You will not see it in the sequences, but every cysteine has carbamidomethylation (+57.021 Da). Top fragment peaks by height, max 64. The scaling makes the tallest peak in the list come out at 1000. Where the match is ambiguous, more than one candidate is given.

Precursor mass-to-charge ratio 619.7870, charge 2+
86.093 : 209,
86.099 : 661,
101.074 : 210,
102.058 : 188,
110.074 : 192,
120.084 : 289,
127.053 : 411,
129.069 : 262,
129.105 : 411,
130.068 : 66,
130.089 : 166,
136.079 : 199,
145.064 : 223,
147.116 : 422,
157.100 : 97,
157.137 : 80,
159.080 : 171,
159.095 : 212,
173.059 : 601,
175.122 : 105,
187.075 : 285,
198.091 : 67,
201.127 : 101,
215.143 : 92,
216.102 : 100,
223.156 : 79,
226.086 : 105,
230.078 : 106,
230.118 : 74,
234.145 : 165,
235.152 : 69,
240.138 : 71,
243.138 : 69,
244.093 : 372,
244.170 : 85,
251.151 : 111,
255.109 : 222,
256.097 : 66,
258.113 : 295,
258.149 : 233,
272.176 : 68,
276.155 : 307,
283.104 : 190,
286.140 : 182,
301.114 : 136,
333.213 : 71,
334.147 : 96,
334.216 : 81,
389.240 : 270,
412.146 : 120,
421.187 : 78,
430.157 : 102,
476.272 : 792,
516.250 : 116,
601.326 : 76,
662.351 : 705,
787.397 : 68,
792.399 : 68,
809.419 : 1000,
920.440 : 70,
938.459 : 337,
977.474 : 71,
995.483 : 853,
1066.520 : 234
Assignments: 276.155 -> y2, 389.240 -> y3, 476.272 -> y4, 662.351 -> y5, 809.419 -> y6, 938.459 -> y7, 995.483 -> y8, 1066.520 -> y9, 244.093 -> b3, 301.114 -> b4, 430.157 -> b5, 129.105 -> y1-18, 258.149 -> y2-18, 792.399 -> y6-17, 977.474 -> y8-18, 283.104 -> b4-18, 412.146 -> b5-18, 101.074 -> int AG-28, 129.069 -> int AG, 159.080 -> int DA-28, 187.075 -> int DA, 201.127 -> int SL, 215.143 -> int LE-28, 243.138 -> int LE, 258.113 -> int AGE, 421.187 -> int FWS, 516.250 -> int WSLE, 102.058 -> imm. E
Best match: GDAGEFWSLEK 0.99
Chemical formula: C56H79N13O19
Precursor mass error: -1.7 ppm
Explained intensity: 57%
Backbone bonds with an ion: 8 of 10
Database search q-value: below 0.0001
Protein: Erythronate-4-phosphate dehydrogenase (pdxB, Q7N2B2)
Species: Photorhabdus laumondii
Residues the ladder does not order: G1-D2, E10-K11

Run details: The sample originates from Photorhabdus laumondii. Proteolysis was carried out with trypsin. Spectra from Q Exactive.